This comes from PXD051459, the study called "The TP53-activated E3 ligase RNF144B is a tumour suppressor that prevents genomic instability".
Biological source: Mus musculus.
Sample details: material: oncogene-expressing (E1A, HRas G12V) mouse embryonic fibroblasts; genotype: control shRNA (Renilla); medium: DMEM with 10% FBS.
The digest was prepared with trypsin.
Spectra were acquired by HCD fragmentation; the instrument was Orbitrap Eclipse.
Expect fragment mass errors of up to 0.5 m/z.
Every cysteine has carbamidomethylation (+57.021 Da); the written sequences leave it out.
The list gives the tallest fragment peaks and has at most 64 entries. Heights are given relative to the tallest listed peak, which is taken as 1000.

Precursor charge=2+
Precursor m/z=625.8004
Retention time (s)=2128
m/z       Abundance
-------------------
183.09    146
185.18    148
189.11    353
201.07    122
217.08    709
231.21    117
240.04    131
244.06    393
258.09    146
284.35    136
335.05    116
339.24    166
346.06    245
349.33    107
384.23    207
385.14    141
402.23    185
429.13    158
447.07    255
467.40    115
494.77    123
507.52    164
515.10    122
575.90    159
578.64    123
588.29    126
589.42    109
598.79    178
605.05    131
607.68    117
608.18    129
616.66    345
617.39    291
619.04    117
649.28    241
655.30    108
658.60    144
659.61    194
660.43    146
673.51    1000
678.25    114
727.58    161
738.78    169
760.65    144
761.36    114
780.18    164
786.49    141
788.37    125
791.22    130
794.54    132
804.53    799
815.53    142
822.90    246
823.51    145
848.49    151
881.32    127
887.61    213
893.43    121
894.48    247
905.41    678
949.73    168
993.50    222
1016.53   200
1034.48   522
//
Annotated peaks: 189.11 [a2], 217.08 [b2], 244.06 [y2], 346.06 [b3], 384.23 [y4-H2O], 402.23 [y4], 429.13 [b4-H2O], 447.07 [b4], 515.10 [y5], 616.66 [prec-H2O²⁺], 673.51 [y7], 804.53 [y8], 905.41 [y9], 1016.53 [y10-H2O], 1034.48 [y10]
First choice: TDETMGTLGTPK
Probability correct: 99%
Calculated monoisotopic mass: 1249.5860 Da
Error: +0.2 ppm
Bond coverage: 7 of 11
From protein: Aftiphilin (Aftph, Q80WT5)
Neutral mass: 1249.586 Da
Stretches of unproven order: T1-D2, G6-T7, G9-T10, P11-K12